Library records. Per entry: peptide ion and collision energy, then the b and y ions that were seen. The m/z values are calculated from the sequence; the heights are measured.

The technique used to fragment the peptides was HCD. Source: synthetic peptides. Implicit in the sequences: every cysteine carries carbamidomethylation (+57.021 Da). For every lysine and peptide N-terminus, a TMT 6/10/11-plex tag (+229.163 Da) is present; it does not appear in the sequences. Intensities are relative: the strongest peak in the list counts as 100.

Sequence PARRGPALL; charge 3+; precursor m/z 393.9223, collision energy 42
132.102 100 y1
245.186 14 y2
277.684 18 b3^2
327.223 9 b1
355.735 18 b4^2
384.246 9 b5^2
398.260 27 b2
432.772 91 b6^2
468.290 23 b7^2
554.361 14 b3
626.398 5 y6
864.537 5 b6

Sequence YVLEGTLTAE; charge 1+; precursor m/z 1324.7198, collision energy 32
393.234 61 b1
492.302 82 b2
605.386 74 b3
734.429 100 b4
791.450 46 b5
892.498 91 b6
1005.582 58 b7
1106.630 46 b8

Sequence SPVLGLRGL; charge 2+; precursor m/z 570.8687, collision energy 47
132.102 12 y1
189.123 11 y2
317.202 100 b1
345.224 18 y3
414.255 7 b2
458.309 6 y4
476.811 6 b7^2
505.321 3 b8^2
513.323 97 b3
515.330 24 y5
626.407 31 b4
628.414 20 y6
683.429 69 b5
727.482 11 y7
796.513 7 b6
824.535 44 y8